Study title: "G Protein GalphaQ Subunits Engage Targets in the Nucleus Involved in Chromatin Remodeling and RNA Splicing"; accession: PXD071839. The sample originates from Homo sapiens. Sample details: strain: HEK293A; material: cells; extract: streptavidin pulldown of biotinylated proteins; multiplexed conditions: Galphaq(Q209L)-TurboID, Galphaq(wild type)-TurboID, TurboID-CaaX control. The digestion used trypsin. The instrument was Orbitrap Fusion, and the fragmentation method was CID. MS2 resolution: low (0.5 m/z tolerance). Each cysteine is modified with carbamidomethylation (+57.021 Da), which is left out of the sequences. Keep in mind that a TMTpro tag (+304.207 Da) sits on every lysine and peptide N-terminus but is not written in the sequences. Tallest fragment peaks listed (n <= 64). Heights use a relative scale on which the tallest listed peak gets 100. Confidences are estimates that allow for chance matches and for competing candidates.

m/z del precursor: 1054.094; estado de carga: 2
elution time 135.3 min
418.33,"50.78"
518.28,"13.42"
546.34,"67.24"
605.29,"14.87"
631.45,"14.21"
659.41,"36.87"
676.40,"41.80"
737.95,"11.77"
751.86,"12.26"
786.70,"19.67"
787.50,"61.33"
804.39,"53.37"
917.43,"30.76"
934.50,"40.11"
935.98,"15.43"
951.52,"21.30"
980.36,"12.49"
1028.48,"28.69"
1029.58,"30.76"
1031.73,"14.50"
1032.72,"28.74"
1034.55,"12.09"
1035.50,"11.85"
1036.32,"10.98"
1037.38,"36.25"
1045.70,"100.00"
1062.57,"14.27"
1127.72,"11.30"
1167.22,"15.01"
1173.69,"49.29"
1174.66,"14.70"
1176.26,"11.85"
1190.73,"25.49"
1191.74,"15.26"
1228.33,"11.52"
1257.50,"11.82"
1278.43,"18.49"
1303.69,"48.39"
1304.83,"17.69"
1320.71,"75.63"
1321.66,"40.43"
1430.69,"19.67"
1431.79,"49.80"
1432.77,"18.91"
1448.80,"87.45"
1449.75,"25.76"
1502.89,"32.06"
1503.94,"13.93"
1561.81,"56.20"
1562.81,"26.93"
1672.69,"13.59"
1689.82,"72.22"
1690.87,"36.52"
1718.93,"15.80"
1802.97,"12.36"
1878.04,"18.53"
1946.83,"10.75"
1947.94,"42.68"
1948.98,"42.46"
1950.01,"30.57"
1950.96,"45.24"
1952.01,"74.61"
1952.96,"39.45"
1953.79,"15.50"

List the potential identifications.
LQIQFQQLQASETLR - confident

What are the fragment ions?
418.33 = b(1) | 518.28 = y(4) | 546.34 = b(2) | 605.29 = y(5) | 631.45 = a(3) | 659.41 = b(3) | 676.40 = y(6) | 787.50 = b(4) | 804.39 = y(7) | 917.43 = y(8) | 934.50 = b(5) | 1028.48 = y(9)-NH3 | 1034.55 = a(6) | 1062.57 = b(6) | 1173.69 = y(10) | 1174.66 = y(10) isotope | 1190.73 = b(7) | 1191.74 = b(7) isotope | 1303.69 = b(8) | 1304.83 = b(8) isotope | 1320.71 = y(11) | 1321.66 = y(11) isotope | 1430.69 = y(12)-H2O | 1431.79 = b(9) | 1432.77 = b(9) isotope | 1448.80 = y(12) | 1449.75 = y(12) isotope | 1502.89 = b(10) | 1503.94 = b(10) isotope | 1561.81 = y(13) | 1562.81 = y(13) isotope | 1689.82 = y(14) | 1690.87 = y(14) isotope | 1718.93 = b(12) | 1802.97 = b(13)-NH3

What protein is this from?
A-kinase anchor protein 9 (AKAP9, Q99996), residues 238 to 252.

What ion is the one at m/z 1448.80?
The ion y(12) accounts for m/z 1448.80: the last 12 residues (QFQQLQASETLR), charge 1+.

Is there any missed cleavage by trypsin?
No, none.

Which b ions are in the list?
b1, b2, b3, b4, b5, b6, b7, b8, b9, b10 and b12.